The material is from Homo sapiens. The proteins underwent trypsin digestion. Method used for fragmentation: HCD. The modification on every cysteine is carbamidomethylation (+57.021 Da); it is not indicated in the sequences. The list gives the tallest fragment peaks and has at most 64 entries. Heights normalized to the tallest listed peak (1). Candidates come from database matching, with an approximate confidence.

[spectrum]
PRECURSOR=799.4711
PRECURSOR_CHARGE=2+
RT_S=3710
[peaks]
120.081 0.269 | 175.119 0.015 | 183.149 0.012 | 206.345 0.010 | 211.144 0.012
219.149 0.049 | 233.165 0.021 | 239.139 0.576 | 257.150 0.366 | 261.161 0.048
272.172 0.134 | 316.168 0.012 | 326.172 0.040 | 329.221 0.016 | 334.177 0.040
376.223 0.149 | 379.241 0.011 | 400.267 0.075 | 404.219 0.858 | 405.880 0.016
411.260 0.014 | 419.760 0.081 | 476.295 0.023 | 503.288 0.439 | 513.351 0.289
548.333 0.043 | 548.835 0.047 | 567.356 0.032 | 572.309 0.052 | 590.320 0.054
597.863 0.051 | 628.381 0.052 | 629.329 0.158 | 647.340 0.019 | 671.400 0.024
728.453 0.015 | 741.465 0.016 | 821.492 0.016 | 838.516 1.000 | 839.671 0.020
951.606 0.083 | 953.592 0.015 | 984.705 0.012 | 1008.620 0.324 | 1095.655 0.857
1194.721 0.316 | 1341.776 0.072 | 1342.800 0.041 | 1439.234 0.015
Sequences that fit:
- (ac)-TLFVSGLPLDIKPR 0.99
Modified residues: acetylation on the N-terminus; Elemental formula: C75H124N18O20; Calculated mass: 1596.9239 Da; Precursor mass error: +2.3 ppm; Intensity explained: 95%; Bonds covered: 12 of 13; Source protein: RNA-binding protein with multiple splicing (RBPMS, Q93062); Precursor neutral mass: 1596.928 Da
Assigned peaks:
- immonium F, 120.081
- y1, 175.119
- internal LP-CO, 183.149
- internal LP, 211.144
- internal LF-CO, 233.165
- b2-H2O, 239.139
- b2, 257.150
- internal LF, 261.161
- y2, 272.172
- internal FVS-H2O, 316.168
- internal PLD, 326.172
- internal FVS, 334.177
- a3, 376.223
- y3, 400.267
- b3, 404.219
- y7²⁺, 419.760
- b4, 503.288
- y4, 513.351
- y10²⁺, 548.333
- y10²⁺ iso1, 548.835
- b5-H2O, 572.309
- b5, 590.320
- y11²⁺, 597.863
- y5, 628.381
- b6-H2O, 629.329
- b6, 647.340
- y12²⁺, 671.400
- y6, 741.465
- y7-NH3, 821.492
- y7, 838.516
- y8, 951.606
- y9, 1008.620
- y10, 1095.655
- y11, 1194.721